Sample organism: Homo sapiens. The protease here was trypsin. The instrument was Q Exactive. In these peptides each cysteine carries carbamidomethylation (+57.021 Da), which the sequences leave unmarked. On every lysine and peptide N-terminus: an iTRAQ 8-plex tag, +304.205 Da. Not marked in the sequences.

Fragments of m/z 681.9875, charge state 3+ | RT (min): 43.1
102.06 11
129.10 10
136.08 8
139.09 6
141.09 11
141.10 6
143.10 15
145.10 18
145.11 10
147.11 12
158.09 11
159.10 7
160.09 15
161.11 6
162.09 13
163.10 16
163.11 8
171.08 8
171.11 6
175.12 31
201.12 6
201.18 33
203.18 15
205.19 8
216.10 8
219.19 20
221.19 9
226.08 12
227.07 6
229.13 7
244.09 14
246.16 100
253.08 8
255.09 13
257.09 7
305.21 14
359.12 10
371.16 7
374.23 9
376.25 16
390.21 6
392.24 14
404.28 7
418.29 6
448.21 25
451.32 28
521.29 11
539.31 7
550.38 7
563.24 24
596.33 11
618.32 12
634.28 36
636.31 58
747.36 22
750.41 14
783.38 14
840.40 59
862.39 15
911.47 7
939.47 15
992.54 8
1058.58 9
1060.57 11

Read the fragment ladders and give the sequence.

The uncharged mass of the precursor at m/z 681.9875 (3+) is 2042.941 Da.

Reading the y ions from the C-terminus, with water plus a proton (19.018) as the start:
y1 175.12: +156.10 = R
y2 246.16: +71.04 = A
y4 448.21: +202.05 = a mass that would fit D + S
y5 563.24: +115.03 = D
y6 634.28: +71.04 = A
y7 747.36: +113.08 = L/I
y8 862.39: +115.03 = D
Subtracting the last y ion from MH+: 1181.56 = a gap (residues unknown)

Starting from a proton (1.007), the b series reads from the N-terminus:
b1 392.24: +391.23 = S with the terminal +304.21
b2 521.29: +129.05 = E
b3 636.31: +115.02 = D
b4 783.38: +147.07 = F
b5 840.40: +57.02 = G
b6 939.47: +99.07 = V

b 939.47 plus y 862.39 differs from the neutral mass plus two protons by 243.10 = a mass that would fit D + Q, or E + N, or G + W

The steps fix SEDFGV{243.10}DLAD{202.05}AR, where a mass stands for residues that they leave open. I and L are not distinguished.

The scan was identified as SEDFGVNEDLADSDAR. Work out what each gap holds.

243.10 Da is NE, whose residues add up to 243.086.
202.05 Da is SD, whose residues add up to 202.059.
Calculated mass 2042.934 Da; observed 2042.941 Da.

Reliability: secure, 99%
Fragment ions: immonium E (102.06), y1-NH3 (158.09), y1 (175.12), y4-NH3²⁺ (216.10), int. NE-H2O (226.08), y2-NH3 (229.13), int. NE (244.09), y2 (246.16), cleaved tag (305.21), int. NED (359.12), b1 (392.24), y4 (448.21), b2 (521.29), y5 (563.24), y6 (634.28), b3 (636.31), y7 (747.36), b4 (783.38), b5 (840.40), y8 (862.39), a6 (911.47), b6 (939.47)